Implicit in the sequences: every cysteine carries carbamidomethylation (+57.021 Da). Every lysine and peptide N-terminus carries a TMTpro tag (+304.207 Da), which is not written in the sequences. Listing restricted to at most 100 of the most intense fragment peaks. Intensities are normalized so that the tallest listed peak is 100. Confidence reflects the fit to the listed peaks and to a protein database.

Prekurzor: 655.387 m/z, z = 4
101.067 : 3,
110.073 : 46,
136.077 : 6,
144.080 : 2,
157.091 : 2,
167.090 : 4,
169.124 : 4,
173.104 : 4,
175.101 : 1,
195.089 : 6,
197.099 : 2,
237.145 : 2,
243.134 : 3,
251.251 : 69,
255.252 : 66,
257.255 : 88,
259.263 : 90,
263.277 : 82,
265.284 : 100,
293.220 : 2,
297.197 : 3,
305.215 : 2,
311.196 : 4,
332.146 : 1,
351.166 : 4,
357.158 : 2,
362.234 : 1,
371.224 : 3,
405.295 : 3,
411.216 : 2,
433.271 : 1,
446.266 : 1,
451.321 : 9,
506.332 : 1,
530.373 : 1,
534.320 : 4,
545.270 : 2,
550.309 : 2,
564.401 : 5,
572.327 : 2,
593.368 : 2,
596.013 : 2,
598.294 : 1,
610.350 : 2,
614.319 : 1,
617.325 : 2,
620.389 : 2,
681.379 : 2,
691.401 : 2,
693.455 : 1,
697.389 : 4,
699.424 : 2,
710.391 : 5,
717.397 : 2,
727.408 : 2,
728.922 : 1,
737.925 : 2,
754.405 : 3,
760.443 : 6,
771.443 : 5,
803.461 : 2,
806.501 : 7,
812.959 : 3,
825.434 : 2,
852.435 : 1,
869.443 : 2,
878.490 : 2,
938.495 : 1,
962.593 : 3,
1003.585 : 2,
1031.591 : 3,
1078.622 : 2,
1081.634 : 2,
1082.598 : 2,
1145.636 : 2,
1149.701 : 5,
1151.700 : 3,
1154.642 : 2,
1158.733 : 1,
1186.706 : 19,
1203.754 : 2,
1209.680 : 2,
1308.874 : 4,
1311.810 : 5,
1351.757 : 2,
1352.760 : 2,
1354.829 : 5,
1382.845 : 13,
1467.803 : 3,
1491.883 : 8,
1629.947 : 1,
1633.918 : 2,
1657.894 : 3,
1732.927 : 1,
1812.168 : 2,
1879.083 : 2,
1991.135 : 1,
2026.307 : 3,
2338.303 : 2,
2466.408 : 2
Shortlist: {"GATYGKPVHHGVNQLK": "99%"}
Share of listed intensity explained: 17% | Observed mass: 2617.519 Da
Marked peaks:
451.32,y1
564.40,y2
806.50,y4
962.59,y6
362.23,b1
433.27,b2
534.32,b3
697.39,b4
754.41,b5
1186.71,b6
1382.85,b8
760.44,b9^2
610.35,y8-NH3^2
506.33,a3
1354.83,a8
110.07,immonium H
136.08,immonium Y
305.22,tag ion

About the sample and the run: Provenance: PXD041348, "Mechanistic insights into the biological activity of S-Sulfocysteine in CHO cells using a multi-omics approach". Sample from Cricetulus griseus. Sample conditions: run type: fraction series; strain: CHO-K1 GS; material: cells; extract: tryptic peptides, high pH reversed-phase fraction; fraction: fraction 4. Proteolytic enzyme: trypsin. Acquisition instrument: timsTOF Pro.